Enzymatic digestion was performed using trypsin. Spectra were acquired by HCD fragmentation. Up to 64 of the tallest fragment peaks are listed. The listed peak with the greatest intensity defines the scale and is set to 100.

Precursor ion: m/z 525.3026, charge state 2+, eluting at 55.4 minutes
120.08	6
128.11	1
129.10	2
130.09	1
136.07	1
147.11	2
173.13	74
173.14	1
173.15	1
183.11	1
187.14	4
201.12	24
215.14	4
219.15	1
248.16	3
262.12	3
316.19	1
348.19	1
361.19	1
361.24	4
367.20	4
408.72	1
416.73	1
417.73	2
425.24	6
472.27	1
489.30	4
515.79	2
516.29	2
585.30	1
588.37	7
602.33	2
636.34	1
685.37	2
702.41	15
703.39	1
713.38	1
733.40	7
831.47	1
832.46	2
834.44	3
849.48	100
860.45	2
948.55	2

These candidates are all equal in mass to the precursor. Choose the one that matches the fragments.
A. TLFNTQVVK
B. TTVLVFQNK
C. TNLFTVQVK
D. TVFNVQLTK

D (TVFNVQLTK).

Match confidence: 99%
Annotated peaks:
120.08	imm(F)
129.10	y1-H2O
130.09	y1-NH3
147.11	y1
173.13	a2
183.11	b2-H2O
187.14	int(LT-CO)
201.12	b2
215.14	int(LT)
248.16	y2
262.12	int(FN)
348.19	b3
361.19	int(VFN)
361.24	y3
416.73	y7-NH3(2+)
425.24	y7(2+)
472.27	y4-NH3
489.30	y4
588.37	y5
702.41	y6
831.47	y7-H2O
832.46	y7-NH3
849.48	y7
948.55	y8